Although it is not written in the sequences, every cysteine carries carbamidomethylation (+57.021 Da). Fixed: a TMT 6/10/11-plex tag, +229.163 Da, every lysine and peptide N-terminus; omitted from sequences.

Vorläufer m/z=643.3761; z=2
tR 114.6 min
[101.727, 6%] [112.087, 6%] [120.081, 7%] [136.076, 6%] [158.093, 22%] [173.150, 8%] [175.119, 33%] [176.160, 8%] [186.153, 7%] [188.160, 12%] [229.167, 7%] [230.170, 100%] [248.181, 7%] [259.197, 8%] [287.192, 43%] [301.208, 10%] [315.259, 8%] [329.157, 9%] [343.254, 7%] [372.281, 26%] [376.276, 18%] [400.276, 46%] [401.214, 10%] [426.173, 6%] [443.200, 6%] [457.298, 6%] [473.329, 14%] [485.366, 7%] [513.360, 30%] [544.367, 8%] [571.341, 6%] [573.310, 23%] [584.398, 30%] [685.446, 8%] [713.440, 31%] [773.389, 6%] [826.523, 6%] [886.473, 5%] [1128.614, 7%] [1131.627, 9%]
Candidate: GLLAEINNGR, 0.99
Modified residues: only the fixed ones
Molecular formula: C52[13C]4H97N16[15N]O17
Observed mass: 1284.738 Da
Assigned peaks: 112.087 (imm. R-17); 158.093 (y1-17); 175.119 (y1); 230.170 (whole tag); 259.197 (a1); 287.192 (b1); 329.157 (y3-17); 372.281 (a2); 400.276 (b2); 443.200 (y4-17); 485.366 (a3); 513.360 (b3); 573.310 (y5); 584.398 (b4); 685.446 (a5); 713.440 (b5); 773.389 (y7); 826.523 (b6); 886.473 (y8)

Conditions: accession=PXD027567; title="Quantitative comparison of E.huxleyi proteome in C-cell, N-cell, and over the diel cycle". The sample material stems from Emiliania huxleyi. Digestion enzyme: trypsin. Spectra from Q Exactive HF, fragmentation method HCD.